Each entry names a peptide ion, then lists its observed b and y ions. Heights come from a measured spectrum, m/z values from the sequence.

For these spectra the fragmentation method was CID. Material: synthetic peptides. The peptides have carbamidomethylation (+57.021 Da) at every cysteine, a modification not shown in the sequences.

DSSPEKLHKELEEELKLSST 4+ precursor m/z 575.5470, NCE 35
516.194 ... 1000 <b5>, 648.393 ... 809 <y6>, 826.394 ... 783 <b14^2+>, 511.767 ... 768 <b9^2+>, 699.707 ... 710 <y18^3+>,
697.352 ... 595 <b12^2+>, 535.309 ... 540 <y5>, 882.936 ... 530 <b15^2+>, 551.265 ... 310 <b14^3+>, 761.873 ... 283 <b13^2+>,
631.658 ... 246 <b16^3+>, 777.435 ... 228 <y7>, 669.353 ... 224 <b17^3+>, 632.830 ... 174 <b11^2+>, 595.332 ... 145 <y15^3+>,
703.375 ... 141 <y12^2+>, 644.289 ... 140 <b6>, 946.984 ... 128 <b16^2+>, 552.633 ... 111 <y14^3+>, 203.066 ... 108 <b2>,
906.478 ... 108 <y8>, 518.264 ... 102 <y9^2+>, 447.719 ... 95 <b8^2+>, 453.743 ... 90 <y8^2+>, 638.346 ... 87 <y16^3+>,
324.700 ... 83 <y6^2+>, 894.432 ... 71 <b8>, 639.327 ... 64 <y11^2+>, 771.904 ... 55 <y13^2+>, 757.373 ... 50 <b7>,
465.237 ... 50 <b12^3+>, 407.214 ... 50 <y4>, 514.939 ... 44 <y13^3+>, 469.252 ... 41 <y12^3+>, 892.494 ... 39 <y15^2+>,
207.098 ... 33 <y2>, 389.221 ... 30 <y7^2+>, 290.098 ... 29 <b3>, 387.151 ... 21 <b4>, 1003.526 ... 20 <b17^2+>,
384.528 ... 17 <b10^3+>, 294.130 ... 17 <y3>, 341.514 ... 15 <b9^3+>, 422.223 ... 13 <b11^3+>, 379.190 ... 12 <b7^2+>,
1035.520 ... 12 <y9>, 1022.527 ... 7 <b9>, 957.015 ... 7 <y16^2+>, 268.158 ... 7 <y5^2+>, 322.648 ... 6 <b6^2+>,
1005.541 ... 5 <y17^2+>, 1148.604 ... 3 <y10>, 1151.569 ... 2 <b10>, 1277.647 ... 2 <y11>, 1047.042 ... 1 <b18^2+>,
1092.573 ... 1 <y19^2+>, 1264.653 ... 1 <b11>

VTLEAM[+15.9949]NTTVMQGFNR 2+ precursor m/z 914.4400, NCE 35
752.351 ... 1000 <y6>, 621.310 ... 623 <y5>, 864.906 ... 508 <y15^2+>, 493.252 ... 476 <y4>, 952.467 ... 466 <y8>,
851.419 ... 460 <y7>, 814.382 ... 449 <y14^2+>, 693.319 ... 400 <y12^2+>, 1053.515 ... 317 <y9>, 1076.529 ... 314 <b10>,
584.282 ... 237 <y10^2+>, 876.413 ... 213 <b8>, 1167.557 ... 195 <y10>, 514.287 ... 187 <b5>, 1314.593 ... 179 <y11>,
1385.630 ... 178 <y12>, 775.365 ... 174 <b7>, 1207.570 ... 137 <b11>, 1653.761 ... 131 <b15>, 1335.628 ... 124 <b12>,
661.323 ... 105 <b6>, 436.230 ... 103 <y3>, 977.461 ... 100 <b9>, 289.162 ... 80 <y2>, 1539.718 ... 73 <b14>,
527.261 ... 71 <y9^2+>, 1514.673 ... 66 <y13>, 443.250 ... 52 <b4>, 1392.650 ... 49 <b13>, 314.207 ... 41 <b3>,
1627.757 ... 4 <y14>

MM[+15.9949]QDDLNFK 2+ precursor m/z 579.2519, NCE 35
879.421 ... 1000 <y7>, 513.732 ... 510 <y8^2+>, 751.362 ... 299 <y6>, 279.083 ... 239 <b2>, 637.196 ... 179 <b5>,
521.308 ... 178 <y4>, 522.169 ... 162 <b4>, 636.335 ... 152 <y5>, 408.224 ... 115 <y3>, 294.181 ... 100 <y2>,
1026.456 ... 87 <y8>, 864.323 ... 70 <b7>, 750.280 ... 68 <b6>, 407.142 ... 63 <b3>, 1011.391 ... 53 <b8>,
440.214 ... 18 <y7^2+>, 376.185 ... 5 <y6^2+>, 261.158 ... 5 <y4^2+>, 318.671 ... 1 <y5^2+>

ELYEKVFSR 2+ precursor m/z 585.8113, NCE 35
464.748 ... 1000 <y7^2+>, 508.288 ... 734 <y4>, 409.219 ... 706 <y3>, 636.383 ... 588 <y5>, 521.290 ... 525 <y8^2+>,
765.425 ... 401 <y6>, 928.489 ... 357 <y7>, 262.151 ... 132 <y2>, 762.403 ... 105 <b6>, 243.134 ... 89 <b2>,
535.240 ... 81 <b4>, 318.695 ... 73 <y5^2+>, 406.197 ... 52 <b3>, 383.216 ... 40 <y6^2+>, 909.472 ... 36 <b7>,
175.119 ... 32 <y1>, 663.335 ... 28 <b5>, 996.504 ... 21 <b8>, 455.239 ... 17 <b7^2+>, 381.705 ... 13 <b6^2+>,
1041.573 ... 8 <y8>

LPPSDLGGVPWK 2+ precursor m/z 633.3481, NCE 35
576.806 ... 1000 <y11^2+>, 1055.552 ... 665 <y10>, 528.280 ... 186 <y10^2+>, 836.451 ... 136 <b9>, 430.245 ... 129 <y3>,
529.313 ... 106 <y4>, 211.144 ... 63 <b2>, 756.440 ... 57 <y7>, 623.340 ... 46 <b6>, 643.356 ... 45 <y6>,
510.256 ... 42 <b5>, 958.499 ... 29 <y9>, 586.335 ... 25 <y5>, 871.467 ... 23 <y8>, 1119.583 ... 14 <b11>,
680.361 ... 13 <b7>, 737.383 ... 9 <b8>, 1152.605 ... 9 <y11>, 395.229 ... 6 <b4>, 333.192 ... 6 <y2>,
308.197 ... 4 <b3>, 933.504 ... 3 <b10>, 322.182 ... 2 <y6^2+>, 479.753 ... 2 <y9^2+>

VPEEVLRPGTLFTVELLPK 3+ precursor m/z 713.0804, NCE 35
971.056 ... 1000 <y17^2+>, 906.535 ... 672 <y16^2+>, 792.480 ... 613 <y14^2+>, 842.014 ... 537 <y15^2+>, 1019.583 ... 312 <y18^2+>,
834.454 ... 275 <b15^2+>, 890.996 ... 207 <b16^2+>, 735.938 ... 205 <y13^2+>, 244.166 ... 202 <y2>, 799.492 ... 200 <y7>,
947.538 ... 197 <b17^2+>, 657.887 ... 192 <y12^2+>, 946.561 ... 184 <y8>, 823.467 ... 175 <b7>, 698.445 ... 161 <y6>,
455.214 ... 146 <b4>, 599.376 ... 132 <y5>, 596.340 ... 114 <b11^2+>, 470.334 ... 108 <y4>, 554.282 ... 105 <b5>,
412.237 ... 78 <b7^2+>, 1314.767 ... 77 <y12>, 667.366 ... 73 <b6>, 357.250 ... 70 <y3>, 669.874 ... 70 <b12^2+>,
326.171 ... 62 <b3>, 539.798 ... 38 <b10^2+>, 977.541 ... 35 <b9>, 473.784 ... 29 <y8^2+>, 1059.645 ... 26 <y9>,
609.361 ... 26 <y11^2+>, 1078.589 ... 24 <b10>, 1191.673 ... 23 <b11>, 1338.742 ... 19 <b12>, 720.398 ... 19 <b13^2+>,
769.932 ... 17 <b14^2+>, 1160.693 ... 15 <y10>, 1439.789 ... 14 <b13>, 530.326 ... 13 <y9^2+>, 400.250 ... 12 <y7^2+>,
489.274 ... 6 <b9^2+>, 920.520 ... 5 <b8>, 1217.714 ... 4 <y11>, 349.726 ... 4 <y6^2+>, 1780.984 ... 2 <b16>,
1470.868 ... 2 <y13>

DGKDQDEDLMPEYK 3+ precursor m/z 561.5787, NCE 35
536.271 ... 1000 <y4>, 667.312 ... 417 <y5>, 508.712 ... 261 <b9^2+>, 574.232 ... 220 <b10^2+>, 452.170 ... 185 <b8^2+>,
1016.417 ... 138 <b9>, 903.333 ... 122 <b8>, 895.423 ... 105 <y7>, 780.396 ... 102 <y6>, 544.236 ... 99 <b5>,
394.656 ... 76 <b7^2+>, 268.639 ... 74 <y4^2+>, 788.306 ... 61 <b7>, 768.812 ... 58 <b13^2+>, 390.702 ... 53 <y6^2+>,
659.263 ... 53 <b6>, 448.215 ... 50 <y7^2+>, 310.176 ... 46 <y2>, 687.280 ... 46 <b12^2+>, 334.160 ... 45 <y5^2+>,
1147.457 ... 31 <b10>, 439.219 ... 30 <y3>, 330.135 ... 24 <b6^2+>, 512.736 ... 22 <y8^2+>, 416.178 ... 22 <b4>,
301.151 ... 22 <b3>, 755.840 ... 18 <y12^2+>, 691.793 ... 8 <y11^2+>, 1024.466 ... 6 <y8>, 634.279 ... 5 <y10^2+>,
622.759 ... 4 <b11^2+>, 173.056 ... 2 <b2>, 570.250 ... 2 <y9^2+>, 272.622 ... 2 <b5^2+>, 220.113 ... 1 <y3^2+>,
1139.493 ... 1 <y9>, 1373.553 ... 1 <b12>

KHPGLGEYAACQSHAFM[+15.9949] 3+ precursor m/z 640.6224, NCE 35
877.907 ... 1000 <b16^2+>, 827.853 ... 366 <y15^2+>, 512.764 ... 310 <b10^2+>, 804.373 ... 284 <b15^2+>, 896.339 ... 249 <y7>,
896.383 ... 249 <y16^2+>, 477.246 ... 208 <b9^2+>, 608.250 ... 198 <y5>, 592.779 ... 134 <b11^2+>, 656.809 ... 129 <b12^2+>,
967.376 ... 117 <y8>, 768.854 ... 101 <b14^2+>, 736.308 ... 93 <y6>, 719.383 ... 82 <b7>, 448.673 ... 79 <y7^2+>,
953.484 ... 65 <b9>, 484.192 ... 62 <y8^2+>, 700.325 ... 60 <b13^2+>, 313.122 ... 56 <y2>, 601.242 ... 51 <y10^2+>,
521.218 ... 48 <y4>, 1024.521 ... 47 <b10>, 882.447 ... 38 <b8>, 266.161 ... 35 <b2>, 441.727 ... 35 <b8^2+>,
384.159 ... 33 <y3>, 1038.413 ... 32 <y9>, 533.319 ... 24 <b5>, 519.710 ... 21 <y9^2+>, 590.341 ... 17 <b6>,
360.195 ... 17 <b7^2+>, 694.274 ... 16 <y12^2+>, 267.163 ... 12 <b5^2+>, 750.816 ... 11 <y13^2+>, 779.327 ... 10 <y14^2+>,
420.235 ... 9 <b4>, 368.658 ... 8 <y6^2+>, 1184.552 ... 5 <b11>, 1201.476 ... 4 <y10>, 363.214 ... 4 <b3>,
261.112 ... 1 <y4^2+>, 1557.646 ... 1 <y14>, 1312.610 ... 1 <b12>, 1387.541 ... 1 <y12>, 182.111 ... 1 <b3^2+>,
1536.701 ... 1 <b14>, 1330.519 ... 1 <y11>

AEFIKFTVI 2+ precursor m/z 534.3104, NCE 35
936.519 ... 1000 <b8>, 867.534 ... 712 <y7>, 468.763 ... 370 <b8^2+>, 607.381 ... 308 <y5>, 461.239 ... 271 <b4>,
201.087 ... 247 <b2>, 837.451 ... 226 <b7>, 434.271 ... 201 <y7^2+>, 720.465 ... 197 <y6>, 348.155 ... 185 <b3>,
231.170 ... 103 <y2>, 479.286 ... 97 <y4>, 589.334 ... 83 <b5>, 736.403 ... 67 <b6>, 419.229 ... 23 <b7^2+>,
498.792 ... 15 <y8^2+>, 332.218 ... 11 <y3>, 360.736 ... 2 <y6^2+>, 304.194 ... 1 <y5^2+>, 368.705 ... 1 <b6^2+>,
295.171 ... 1 <b5^2+>

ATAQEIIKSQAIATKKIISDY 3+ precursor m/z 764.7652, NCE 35
955.078 ... 1000 <b18^2+>, 896.533 ... 888 <y16^2+>, 1038.583 ... 740 <y9>, 1060.602 ... 694 <y19^2+>, 614.314 ... 681 <b6>,
967.546 ... 630 <y8>, 727.398 ... 600 <b7>, 961.054 ... 583 <y17^2+>, 738.403 ... 557 <y6>, 719.401 ... 516 <y13^2+>,
898.536 ... 512 <b17^2+>, 839.991 ... 497 <y15^2+>, 1025.083 ... 494 <y18^2+>, 783.448 ... 478 <y14^2+>, 998.594 ... 435 <b19^2+>,
675.885 ... 259 <y12^2+>, 484.277 ... 233 <y8^2+>, 866.498 ... 226 <y7>, 1141.621 ... 214 <b11>, 841.994 ... 191 <b16^2+>,
571.314 ... 189 <b11^2+>, 611.856 ... 175 <y11^2+>, 942.525 ... 165 <b9>, 519.795 ... 160 <y9^2+>, 610.308 ... 152 <y5>,
501.230 ... 151 <b5>, 576.337 ... 149 <y10^2+>, 1151.667 ... 147 <y10>, 497.224 ... 124 <y4>, 384.140 ... 120 <y3>,
855.493 ... 113 <b8>, 297.108 ... 111 <y2>, 1222.704 ... 91 <y11>, 1070.584 ... 87 <b10>, 428.250 ... 74 <b8^2+>,
372.188 ... 66 <b4>, 1254.705 ... 62 <b12>, 627.856 ... 62 <b12^2+>, 777.946 ... 55 <b15^2+>, 1325.742 ... 51 <b13>,
1426.790 ... 26 <b14>, 1350.763 ... 25 <y12>, 1437.795 ... 23 <y13>, 1554.885 ... 9 <b15>, 244.129 ... 9 <b3>,
1565.890 ... 6 <y14>

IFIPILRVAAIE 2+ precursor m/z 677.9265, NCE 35
981.609 ... 1000 <y9>, 547.850 ... 709 <y10^2+>, 547.858 ... 709 <b10^2+>, 604.400 ... 540 <b11^2+>, 1094.693 ... 362 <y10>,
1094.708 ... 362 <b10>, 261.145 ... 302 <y2>, 261.160 ... 302 <b2>, 1023.671 ... 238 <b9>, 491.308 ... 196 <y9^2+>,
374.244 ... 157 <b3>, 332.182 ... 57 <y3>, 658.388 ... 43 <y6>, 952.634 ... 42 <b8>, 771.472 ... 38 <y7>,
1207.792 ... 35 <b11>, 697.465 ... 32 <b6>, 853.566 ... 32 <b7>, 884.556 ... 22 <y8>, 584.381 ... 21 <b5>,
403.219 ... 17 <y4>, 502.287 ... 12 <y5>, 512.339 ... 11 <b9^2+>, 471.297 ... 8 <b4>, 442.782 ... 5 <y8^2+>,
621.384 ... 3 <y11^2+>, 1241.762 ... 2 <y11>, 386.240 ... 1 <y7^2+>, 476.821 ... 1 <b8^2+>, 427.287 ... 1 <b7^2+>

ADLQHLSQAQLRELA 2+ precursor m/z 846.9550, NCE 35
802.431 ... 1000 <b14^2+>, 1015.553 ... 353 <y9>, 753.923 ... 280 <y13^2+>, 811.436 ... 266 <y14^2+>, 745.889 ... 240 <b13^2+>,
678.357 ... 171 <b6>, 729.425 ... 163 <y6>, 800.462 ... 157 <y7>, 1128.637 ... 150 <y10>, 633.352 ... 131 <y11^2+>,
765.389 ... 118 <b7>, 1265.696 ... 113 <y11>, 681.368 ... 95 <b12^2+>, 601.367 ... 81 <y5>, 565.273 ... 80 <b5>,
488.283 ... 76 <y4>, 928.521 ... 72 <y8>, 893.448 ... 65 <b8>, 697.381 ... 61 <y12^2+>, 1205.627 ... 60 <b11>,
1092.543 ... 56 <b10>, 964.485 ... 55 <b9>, 1361.728 ... 28 <b12>, 447.227 ... 25 <b8^2+>, 603.317 ... 20 <b11^2+>,
564.822 ... 19 <y10^2+>, 428.214 ... 18 <b4>, 300.155 ... 16 <b3>, 332.182 ... 9 <y3>, 383.198 ... 9 <b7^2+>,
508.280 ... 8 <y9^2+>, 1506.839 ... 6 <y13>, 1393.755 ... 6 <y12>, 1603.855 ... 2 <b14>, 1490.771 ... 1 <b13>

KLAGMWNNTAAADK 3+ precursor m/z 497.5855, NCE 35
475.251 ... 1000 <y5>, 404.214 ... 571 <y4>, 508.753 ... 494 <b9^2+>, 576.299 ... 321 <y6>, 544.271 ... 281 <b10^2+>,
458.229 ... 257 <b8^2+>, 690.342 ... 219 <y7>, 615.308 ... 201 <b12^2+>, 687.365 ... 195 <b6>, 401.207 ... 193 <b7^2+>,
344.186 ... 156 <b6^2+>, 251.146 ... 139 <b5^2+>, 579.790 ... 136 <b11^2+>, 402.696 ... 126 <y8^2+>, 333.177 ... 125 <y3>,
625.285 ... 118 <y12^2+>, 501.285 ... 114 <b5>, 370.245 ... 101 <b4>, 242.186 ... 89 <b2>, 313.223 ... 76 <b3>,
801.408 ... 75 <b7>, 681.827 ... 70 <y13^2+>, 345.674 ... 64 <y7^2+>, 561.256 ... 63 <y10^2+>, 915.451 ... 61 <b8>,
288.653 ... 61 <y6^2+>, 589.767 ... 61 <y11^2+>, 804.385 ... 54 <y8>, 262.140 ... 53 <y2>, 147.113 ... 32 <y1>,
238.129 ... 30 <y5^2+>, 157.115 ... 29 <b3^2+>, 990.464 ... 5 <y9>, 167.092 ... 2 <y3^2+>, 1016.498 ... 1 <b9>